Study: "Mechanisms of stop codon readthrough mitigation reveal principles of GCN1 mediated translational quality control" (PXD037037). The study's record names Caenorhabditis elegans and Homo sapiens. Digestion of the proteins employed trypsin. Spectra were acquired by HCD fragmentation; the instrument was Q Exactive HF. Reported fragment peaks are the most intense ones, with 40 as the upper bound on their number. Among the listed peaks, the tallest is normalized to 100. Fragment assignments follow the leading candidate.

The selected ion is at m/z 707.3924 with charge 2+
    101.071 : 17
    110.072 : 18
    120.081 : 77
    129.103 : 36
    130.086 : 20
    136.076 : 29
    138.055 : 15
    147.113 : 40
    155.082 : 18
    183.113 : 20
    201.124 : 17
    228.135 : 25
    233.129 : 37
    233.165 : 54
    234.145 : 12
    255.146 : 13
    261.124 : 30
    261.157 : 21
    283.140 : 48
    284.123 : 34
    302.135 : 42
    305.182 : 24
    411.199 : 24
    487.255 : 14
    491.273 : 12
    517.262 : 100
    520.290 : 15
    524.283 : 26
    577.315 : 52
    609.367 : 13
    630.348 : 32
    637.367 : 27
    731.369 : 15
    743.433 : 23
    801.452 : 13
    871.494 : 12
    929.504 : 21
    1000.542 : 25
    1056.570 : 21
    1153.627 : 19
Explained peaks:
mz,ion
147.11,y1 +K
234.15,y2 +S
305.18,y3 +A
517.26,y5 +PD
630.35,y6 +L
743.43,y7 +L
871.49,y8 +Q
1056.57,y10 +GQ
1153.63,y11 +P
577.32,y11++
261.16,b2 +FL
129.10,y1-H2O
130.09,y1-NH3
491.27,y9-H2O++
233.17,a2
155.08,int. PG
283.14,int. PGQ
284.12,int. PDA
411.20,int. PGQQ
524.28,int. PGQQL
637.37,int. PGQQLL
101.07,immonium Q
120.08,immonium F
Best candidate: FLPGQQLLPDASK
Certainty: near certain, 99%
Modifications: none | Precursor error: +2.7 ppm | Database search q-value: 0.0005 | Precursor neutral mass: 1412.770 Da | Order not fixed by the main ion series: F1-L2, G4-Q5, P9-D10